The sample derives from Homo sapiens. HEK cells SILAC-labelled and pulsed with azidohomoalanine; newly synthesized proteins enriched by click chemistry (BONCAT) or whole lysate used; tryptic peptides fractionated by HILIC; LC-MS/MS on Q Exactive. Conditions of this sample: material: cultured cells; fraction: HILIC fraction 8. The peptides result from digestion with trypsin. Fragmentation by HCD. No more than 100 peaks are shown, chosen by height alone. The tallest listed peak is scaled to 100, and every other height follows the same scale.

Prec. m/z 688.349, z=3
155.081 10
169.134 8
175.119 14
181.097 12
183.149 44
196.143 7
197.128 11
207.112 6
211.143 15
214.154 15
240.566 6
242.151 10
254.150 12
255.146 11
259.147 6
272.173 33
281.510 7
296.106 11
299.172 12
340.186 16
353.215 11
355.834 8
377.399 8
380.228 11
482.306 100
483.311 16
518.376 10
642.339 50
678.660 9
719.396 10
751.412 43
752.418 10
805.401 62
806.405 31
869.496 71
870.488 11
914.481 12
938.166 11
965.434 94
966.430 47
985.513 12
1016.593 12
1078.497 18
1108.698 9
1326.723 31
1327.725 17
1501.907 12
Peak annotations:
ion	m/z
y(1) +R	175.12
y(2) +P	272.17
y(4) +PL	482.31
y(5) +C(+57.02)	642.34
y(6) +Y	805.40
y(7) +C(+57.02)	965.43
b(2) +GP	155.08
b(3) +V	254.15
b(8)	751.41
b(9) +Y	914.48
b(10) +A	985.51
y(2)-NH3	255.15
int PV-CO	169.13
int PL-CO	183.15
int PV	197.13
int PL	211.14
y(4) M+1	483.31
b(8) M+1	752.42
y(6) M+1	806.41
y(7) M+1	966.43
Best candidate: GPVLGPMVYAIC(+57.02)YC(+57.02)PLPR
Probability correct: 99%
Also possible: none found
Modifications: carbamidomethylation on C12 and carbamidomethylation on C14 | Monoisotopic mass: 2062.0202 Da | Explained intensity: 63% | Source protein: Ribonuclease H2 subunit A (RNASEH2A, O75792) | Residues: 39-56 | Observed mass: 2062.025 Da | Order not fixed by the main ion series: G1-P2, L4-V8, P15-L16